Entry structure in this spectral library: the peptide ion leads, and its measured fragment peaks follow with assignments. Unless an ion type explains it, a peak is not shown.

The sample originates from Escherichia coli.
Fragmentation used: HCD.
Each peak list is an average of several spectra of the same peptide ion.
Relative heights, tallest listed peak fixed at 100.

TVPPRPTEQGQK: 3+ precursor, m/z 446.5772
101.071=22% (immonium Q)
102.055=6% (immonium E)
112.087=2% (immonium R-NH3)
129.102=39% (y1-H2O)
130.086=9% (y1-NH3)
147.113=16% (y1)
173.128=100% (a2)
201.123=19% (b2)
257.160=2% (y2-H2O)
258.144=2% (y2-NH3)
275.170=1% (y2)
332.192=5% (y3)
379.871=28% (y10^3+)
443.225=2% (y4-NH3)
460.250=3% (y4)
472.252=2% (y8^2+)
512.265=4% (y9-NH3^2+)
520.777=35% (y9^2+)
560.298=4% (y10-H2O^2+)
560.791=13% (y10-NH3^2+)
569.303=94% (y10^2+)
678.356=5% (internal PPRPTE)
787.395=3% (y7)
1040.543=3% (y9)
Confidence: 99%

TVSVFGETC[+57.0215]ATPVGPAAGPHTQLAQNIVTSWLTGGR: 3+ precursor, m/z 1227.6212
270.145=30% (b3-H2O)
288.155=17% (b3)
334.139=5% (internal FGE)
359.229=4% (a4)
369.213=28% (b4-H2O)
387.225=7% (b4)
390.209=12% (y4)
493.277=3% (internal PVGPAA)
503.294=9% (y5)
516.286=6% (b5-H2O)
534.292=3% (b5)
573.303=3% (b6-H2O)
689.372=8% (y6)
702.346=7% (b7-H2O)
803.393=5% (b8-H2O)
821.402=3% (b8)
877.452=20% (y8)
976.522=17% (y9)
990.025=4% (y18^2+)
1018.549=8% (y19^2+)
1019.036=9% (y19^2+ M+1)
1034.460=4% (b10-H2O)
1054.059=5% (y20^2+)
1089.602=6% (y10)
1135.508=8% (b11-H2O)
1138.101=15% (y22^2+)
1153.520=4% (b11)
1158.103=5% (y23-NH3^2+)
1166.613=37% (y23^2+)
1203.646=10% (y11)
1255.680=5% (y25-H2O^2+)
1256.168=11% (y25-NH3^2+)
1264.681=100% (y25^2+)
1306.688=4% (y26-NH3^2+)
1315.202=26% (y26^2+)
1331.704=12% (y12)
1342.210=4% (y27-NH3^2+)
1350.719=16% (y27^2+)
1402.744=13% (y13)
1422.225=4% (y28-NH3^2+)
1430.731=18% (y28^2+)
1472.754=5% (y29-NH3^2+)
1481.256=20% (y29^2+)
1515.827=7% (y14)
1537.274=4% (y30-NH3^2+)
1545.786=6% (y30^2+)
1565.283=4% (y31-H2O^2+)
1574.291=24% (y31^2+)
1639.314=6% (y32-NH3^2+)
1643.887=6% (y15)
1647.824=17% (y32^2+)
1740.868=3% (y34^2+)
1744.934=7% (y16)
1979.059=6% (y18)
2036.079=10% (y19)
2332.220=4% (y23)
Confidence: 99%

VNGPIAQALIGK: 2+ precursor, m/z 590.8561
127.084=14% (internal GP-CO)
129.099=21% (y1-H2O)
155.078=21% (internal GP)
172.068=8% (internal NG)
183.145=25% (internal PI-CO)
186.120=22% (y2-H2O)
211.140=9% (internal PI)
253.129=13% (b3-H2O)
254.112=4% (b3-NH3)
268.165=8% (internal GPI)
271.140=26% (b3)
282.181=6% (internal PIA)
317.218=40% (y3)
339.203=8% (internal GPIA)
351.167=7% (b4-NH3)
410.241=5% (internal PIAQ)
426.271=4% (internal QALI)
430.302=16% (y4)
455.789=54% (y9^2+)
481.279=6% (b5)
484.301=8% (y10^2+)
501.339=26% (y5)
581.850=6% (parent-H2O^2+)
594.360=10% (internal PIAQAL)
612.372=13% (y6-NH3)
629.398=34% (y6)
700.435=100% (y7)
813.519=29% (y8)
910.572=26% (y9)
967.593=40% (y10)
977.578=4% (b10)
1064.612=8% (y11-NH3)
1081.637=6% (y11)
Confidence: 99%

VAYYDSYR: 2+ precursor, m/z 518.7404
112.087=3% (immonium R-NH3)
136.076=100% (immonium Y)
143.118=35% (a2)
157.109=1% (y1-H2O)
158.092=8% (y1-NH3)
171.113=18% (b2)
175.072=4% (internal DS-CO)
175.119=30% (y1)
203.067=5% (internal DS)
207.113=9% (internal AY-CO)
223.108=6% (internal SY-CO)
235.107=4% (internal AY)
251.102=5% (internal SY)
279.098=4% (internal YD)
299.139=11% (internal YY-CO)
321.156=8% (y2-NH3)
327.134=3% (internal YY)
334.179=2% (b3)
338.182=6% (y2)
407.204=2% (y3-H2O)
408.188=4% (y3-NH3)
425.215=35% (y3)
442.156=3% (internal YYD)
523.216=4% (y4-NH3)
540.242=21% (y4)
686.280=3% (y5-NH3)
703.304=29% (y5)
866.367=27% (y6)
937.406=20% (y7)
Confidence: 99%

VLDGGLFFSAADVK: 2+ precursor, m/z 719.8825
120.081=71% (immonium F)
129.102=54% (y1-H2O)
130.086=28% (y1-NH3)
147.113=44% (y1)
185.165=100% (a2)
212.103=8% (internal SAA-H2O)
213.160=22% (b2)
228.134=32% (internal GGL)
230.077=35% (internal DGG)
230.112=11% (internal SAA)
246.181=32% (y2)
258.108=11% (internal AAD)
345.138=14% (internal SAAD)
361.208=9% (y3)
408.226=14% (internal LFF)
432.246=10% (y4)
503.284=9% (y5)
590.315=16% (y6)
737.382=15% (y7)
884.446=15% (y8)
1111.579=6% (y11)
1226.606=9% (y12)
Confidence: 99%